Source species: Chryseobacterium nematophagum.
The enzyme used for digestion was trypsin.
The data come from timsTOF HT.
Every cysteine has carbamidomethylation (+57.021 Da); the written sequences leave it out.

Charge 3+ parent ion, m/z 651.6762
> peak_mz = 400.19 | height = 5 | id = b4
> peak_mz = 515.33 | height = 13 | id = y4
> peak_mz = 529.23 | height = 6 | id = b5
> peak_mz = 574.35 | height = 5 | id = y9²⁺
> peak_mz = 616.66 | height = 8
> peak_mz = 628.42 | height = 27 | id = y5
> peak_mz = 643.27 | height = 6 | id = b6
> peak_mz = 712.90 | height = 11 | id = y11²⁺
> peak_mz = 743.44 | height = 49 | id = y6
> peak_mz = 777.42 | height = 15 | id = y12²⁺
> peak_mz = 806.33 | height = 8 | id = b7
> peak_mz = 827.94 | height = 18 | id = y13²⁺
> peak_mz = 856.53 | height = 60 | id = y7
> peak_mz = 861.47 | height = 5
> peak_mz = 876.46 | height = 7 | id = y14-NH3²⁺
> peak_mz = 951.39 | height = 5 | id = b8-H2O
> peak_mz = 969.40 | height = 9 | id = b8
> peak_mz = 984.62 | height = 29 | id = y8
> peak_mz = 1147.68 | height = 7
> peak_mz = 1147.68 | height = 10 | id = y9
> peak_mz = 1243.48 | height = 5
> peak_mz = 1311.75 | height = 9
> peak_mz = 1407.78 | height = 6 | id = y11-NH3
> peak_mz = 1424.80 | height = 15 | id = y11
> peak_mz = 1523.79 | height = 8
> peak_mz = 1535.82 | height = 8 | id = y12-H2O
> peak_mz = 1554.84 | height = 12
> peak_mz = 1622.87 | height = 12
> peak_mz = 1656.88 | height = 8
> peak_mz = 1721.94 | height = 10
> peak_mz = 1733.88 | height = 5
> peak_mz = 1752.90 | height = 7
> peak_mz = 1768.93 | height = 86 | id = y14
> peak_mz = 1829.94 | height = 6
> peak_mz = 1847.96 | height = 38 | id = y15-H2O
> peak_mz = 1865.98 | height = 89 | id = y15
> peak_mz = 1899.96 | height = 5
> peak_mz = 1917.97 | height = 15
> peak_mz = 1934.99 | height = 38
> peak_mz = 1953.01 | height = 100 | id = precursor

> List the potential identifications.
SPNTENYYKLDLNLIR (99%)

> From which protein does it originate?
T9SS C-terminal target domain-containing protein (D1632_17435, A0A3M7L7U5), residues 30 to 45.